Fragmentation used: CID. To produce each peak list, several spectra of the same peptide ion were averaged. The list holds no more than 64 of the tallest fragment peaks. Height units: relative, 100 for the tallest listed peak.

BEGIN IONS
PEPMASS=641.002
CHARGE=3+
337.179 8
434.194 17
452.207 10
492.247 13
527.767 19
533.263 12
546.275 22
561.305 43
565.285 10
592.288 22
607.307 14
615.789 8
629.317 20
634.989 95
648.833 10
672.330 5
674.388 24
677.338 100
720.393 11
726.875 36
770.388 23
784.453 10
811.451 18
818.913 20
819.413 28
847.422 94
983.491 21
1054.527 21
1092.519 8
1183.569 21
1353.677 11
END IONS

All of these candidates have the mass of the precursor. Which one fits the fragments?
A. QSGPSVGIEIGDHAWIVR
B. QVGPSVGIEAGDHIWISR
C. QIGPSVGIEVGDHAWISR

Option B. Matched b and y fragment ions: 0 for A, 16 for B and 1 for C.

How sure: 0.99
Labelled peaks: 452.207 [b5-NH3]; 492.247 [y8^2]; 527.767 [y9^2]; 546.275 [y15^3]; 561.305 [y4]; 565.285 [y16^3]; 592.288 [y10^2]; 607.307 [b7-H2O]; 634.989 [precursor-H2O^3]; 648.833 [y11^2]; 672.330 [b14-NH3^2]; 674.388 [y5]; 677.338 [y12^2]; 720.393 [b8-H2O]; 726.875 [y13^2]; 770.388 [y14^2]; 811.451 [y6]; 818.913 [y15^2]; 819.413 [y15^2 isotope]; 847.422 [y16^2]; 983.491 [y8]; 1054.527 [y9]; 1092.519 [b12-H2O]; 1183.569 [y10]; 1353.677 [y12]